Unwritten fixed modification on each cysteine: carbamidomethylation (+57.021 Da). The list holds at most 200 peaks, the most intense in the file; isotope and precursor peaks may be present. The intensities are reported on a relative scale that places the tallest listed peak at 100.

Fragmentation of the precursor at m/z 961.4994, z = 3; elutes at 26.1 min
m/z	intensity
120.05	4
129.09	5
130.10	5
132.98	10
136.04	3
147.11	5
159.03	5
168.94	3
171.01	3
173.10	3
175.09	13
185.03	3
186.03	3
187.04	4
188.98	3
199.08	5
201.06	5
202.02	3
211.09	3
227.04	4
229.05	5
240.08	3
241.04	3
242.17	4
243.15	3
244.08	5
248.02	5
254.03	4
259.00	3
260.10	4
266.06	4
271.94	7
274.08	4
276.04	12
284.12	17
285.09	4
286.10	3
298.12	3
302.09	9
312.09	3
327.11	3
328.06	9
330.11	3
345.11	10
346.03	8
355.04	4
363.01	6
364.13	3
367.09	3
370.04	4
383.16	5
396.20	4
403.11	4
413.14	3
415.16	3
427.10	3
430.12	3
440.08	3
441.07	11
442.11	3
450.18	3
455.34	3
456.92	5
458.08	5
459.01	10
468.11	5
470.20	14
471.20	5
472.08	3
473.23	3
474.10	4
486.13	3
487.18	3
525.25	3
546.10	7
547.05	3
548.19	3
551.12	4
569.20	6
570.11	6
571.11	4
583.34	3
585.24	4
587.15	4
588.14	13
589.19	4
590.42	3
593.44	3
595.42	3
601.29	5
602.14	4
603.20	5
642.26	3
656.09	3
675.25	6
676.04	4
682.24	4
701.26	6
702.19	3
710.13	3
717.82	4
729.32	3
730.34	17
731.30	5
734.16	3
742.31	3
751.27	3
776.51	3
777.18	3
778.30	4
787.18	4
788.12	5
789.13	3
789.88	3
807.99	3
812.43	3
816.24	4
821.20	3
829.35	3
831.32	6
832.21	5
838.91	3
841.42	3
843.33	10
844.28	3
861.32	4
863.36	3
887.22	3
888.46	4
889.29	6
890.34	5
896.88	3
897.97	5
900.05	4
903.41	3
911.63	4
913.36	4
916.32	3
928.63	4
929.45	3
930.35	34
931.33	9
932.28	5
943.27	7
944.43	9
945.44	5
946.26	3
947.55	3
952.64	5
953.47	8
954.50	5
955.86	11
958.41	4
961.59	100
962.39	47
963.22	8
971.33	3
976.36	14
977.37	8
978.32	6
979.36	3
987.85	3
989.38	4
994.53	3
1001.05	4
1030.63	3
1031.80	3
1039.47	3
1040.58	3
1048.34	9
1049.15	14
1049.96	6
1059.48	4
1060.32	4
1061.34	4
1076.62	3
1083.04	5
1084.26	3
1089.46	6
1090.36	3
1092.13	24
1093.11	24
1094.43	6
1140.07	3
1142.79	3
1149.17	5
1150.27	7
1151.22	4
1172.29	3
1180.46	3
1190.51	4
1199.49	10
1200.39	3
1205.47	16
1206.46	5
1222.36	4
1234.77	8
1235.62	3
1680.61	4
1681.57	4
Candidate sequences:
1. TSIIATISPGHKDIEETLSTLEYAHR (near certain)
Mods: none | Chemical formula: C126H204N34O43 | Error: -2.0 ppm | Matched intensity: 16% | Bonds covered: 17 of 25 | From protein: Kinesin-like protein Klp61F (Klp61F, P46863) | Position in protein: 327-352 | Precursor neutral mass: 2881.476 Da | Order not fixed by the main ion series: T1-S2, S8-K12, D13-I14, T20-L21
Marked peaks: 136.04 (imm. Y), 171.01 (b(2)-H2O), 175.09 (y(1)), 188.98 (b(2)), 284.12 (b(3)-H2O), 302.09 (b(3)), 312.09 (y(2)), 383.16 (y(3)), 415.16 (b(4)), 486.13 (b(5)), 546.10 (y(4)), 547.05 (y(4) isotope), 587.15 (b(6)), 675.25 (y(5)), 717.82 (b(14)²⁺), 838.91 (y(14)²⁺), 889.29 (y(7)), 955.86 (p-H2O³⁺), 976.36 (y(8)), 977.37 (y(8) isotope), 1048.34 (b(20)²⁺ or y(18)²⁺), 1089.46 (y(9)), 1090.36 (y(9) isotope), 1092.13 (y(19)²⁺), 1190.51 (y(10)), 1234.77 (y(22)²⁺)

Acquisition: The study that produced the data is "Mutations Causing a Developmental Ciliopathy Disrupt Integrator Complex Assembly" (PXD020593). Species listed for the study: Drosophila melanogaster and Homo sapiens. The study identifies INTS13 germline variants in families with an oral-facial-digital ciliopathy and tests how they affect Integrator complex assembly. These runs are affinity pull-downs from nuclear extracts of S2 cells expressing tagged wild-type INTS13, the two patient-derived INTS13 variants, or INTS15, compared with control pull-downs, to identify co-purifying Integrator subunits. The sample: strain: S2. Digestion enzyme: trypsin. Data acquired on Orbitrap Fusion. Fragment tolerance: 0.5 m/z.